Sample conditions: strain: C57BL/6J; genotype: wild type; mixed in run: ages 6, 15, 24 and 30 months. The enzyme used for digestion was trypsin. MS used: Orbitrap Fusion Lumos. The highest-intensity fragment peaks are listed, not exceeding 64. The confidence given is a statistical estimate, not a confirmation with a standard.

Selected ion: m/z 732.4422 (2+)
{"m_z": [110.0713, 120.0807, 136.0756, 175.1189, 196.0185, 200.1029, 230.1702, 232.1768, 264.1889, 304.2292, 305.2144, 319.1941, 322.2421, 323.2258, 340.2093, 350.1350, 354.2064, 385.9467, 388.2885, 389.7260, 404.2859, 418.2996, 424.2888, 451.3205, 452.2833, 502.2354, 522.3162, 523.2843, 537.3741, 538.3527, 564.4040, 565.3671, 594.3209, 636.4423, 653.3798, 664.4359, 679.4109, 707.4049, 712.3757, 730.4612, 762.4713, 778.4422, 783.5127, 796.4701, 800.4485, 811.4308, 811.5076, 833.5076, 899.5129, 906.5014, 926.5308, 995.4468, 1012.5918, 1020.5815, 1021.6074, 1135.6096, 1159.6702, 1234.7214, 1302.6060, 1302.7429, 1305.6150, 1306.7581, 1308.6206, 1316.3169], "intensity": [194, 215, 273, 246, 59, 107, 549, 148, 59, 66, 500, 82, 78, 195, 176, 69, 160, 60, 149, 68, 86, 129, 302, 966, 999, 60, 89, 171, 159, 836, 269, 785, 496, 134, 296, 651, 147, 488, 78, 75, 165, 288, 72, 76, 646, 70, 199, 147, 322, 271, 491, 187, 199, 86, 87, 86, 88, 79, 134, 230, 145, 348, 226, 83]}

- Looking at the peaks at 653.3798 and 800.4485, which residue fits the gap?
  Difference 147.0687, in line with phenylalanine (F) (residue mass 147.0684).

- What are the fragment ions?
  451.3205 y1 +K(+304.21), 538.3527 y2 +S, 653.3798 y3 +N(+0.98), 800.4485 y4 +F, 899.5129 y5 +V, 1012.5918 y6 +L, 452.2833 b1 +(+304.21)-F, 565.3671 b2 +L, 664.4359 b3 +V, 811.5076 b4 +F, 926.5308 b5 +N(+0.98), 424.2888 a1, 537.3741 a2, 636.4423 a3, 783.5127 a4, 350.1350 internal FN(+0.98)S, 120.0807 Imm-F, 305.2144 whole tag

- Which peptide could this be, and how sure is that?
  (+304.21)-FLVFN(+0.98)SK(+304.21) - 98%